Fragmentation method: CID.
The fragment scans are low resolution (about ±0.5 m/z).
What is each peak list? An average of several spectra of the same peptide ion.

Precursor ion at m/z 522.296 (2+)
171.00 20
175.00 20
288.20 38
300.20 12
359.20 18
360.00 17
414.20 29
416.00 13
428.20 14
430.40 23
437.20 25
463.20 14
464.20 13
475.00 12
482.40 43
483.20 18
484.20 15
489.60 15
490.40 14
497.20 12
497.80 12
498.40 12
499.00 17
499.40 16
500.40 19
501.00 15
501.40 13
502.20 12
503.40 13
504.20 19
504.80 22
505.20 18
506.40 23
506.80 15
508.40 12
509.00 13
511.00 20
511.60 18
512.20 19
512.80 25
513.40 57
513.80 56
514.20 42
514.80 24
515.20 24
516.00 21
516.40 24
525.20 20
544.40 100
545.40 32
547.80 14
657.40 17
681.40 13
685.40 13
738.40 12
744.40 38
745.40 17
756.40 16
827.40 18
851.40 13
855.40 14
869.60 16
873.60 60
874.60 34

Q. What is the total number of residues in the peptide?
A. Residue count: 10.

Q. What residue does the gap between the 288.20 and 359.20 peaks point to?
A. The observed gap, 71.00, agrees with the residue mass of alanine (A), 71.04.

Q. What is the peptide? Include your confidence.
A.
#1 AVESINAAIR	secure

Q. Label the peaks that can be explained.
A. b2+ at 171.00; y1+ at 175.00; y2+ at 288.20; b3+ at 300.20; y3+ at 359.20; y4+ at 430.40; b5+ at 500.40; prec-H2O++ at 513.40; y5+ at 544.40; y5+ isotope at 545.40; y6+ at 657.40; b7+ at 685.40; b8-H2O+ at 738.40; y7+ at 744.40; y7+ isotope at 745.40; b8+ at 756.40; b9-H2O+ at 851.40; b9+ at 869.60; y8+ at 873.60; y8+ isotope at 874.60

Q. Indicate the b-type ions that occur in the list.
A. b2, b3, b5, b7, b8 and b9.